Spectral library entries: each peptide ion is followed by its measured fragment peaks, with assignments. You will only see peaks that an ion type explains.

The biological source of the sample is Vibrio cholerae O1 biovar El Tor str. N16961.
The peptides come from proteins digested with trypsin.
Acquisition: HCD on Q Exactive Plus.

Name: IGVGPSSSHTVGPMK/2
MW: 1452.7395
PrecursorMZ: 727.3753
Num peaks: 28
110.071 57 immonium H
127.086 15 GP-CO internal
129.102 55 y1-H2O
130.086 21 y1-NH3
147.112 44 y1
155.081 14 GP internal
157.096 13 GV internal
171.112 26 b2
185.091 11 PS internal
201.122 6 TV internal
242.111 19 GPS internal
327.201 12 b4
341.180 15 VGPS internal
375.206 15 y3
432.227 50 y4
531.293 17 y5
564.280 41 y11(2+)
583.781 6 y12-H2O(2+)
592.788 100 y12(2+)
632.341 18 y6
642.319 17 y13(2+)
670.831 25 y14(2+)
769.401 16 y7
856.435 21 y8
943.464 31 y9
1030.485 18 y10
1127.548 52 y11
1184.570 51 y12
P(correct): 99%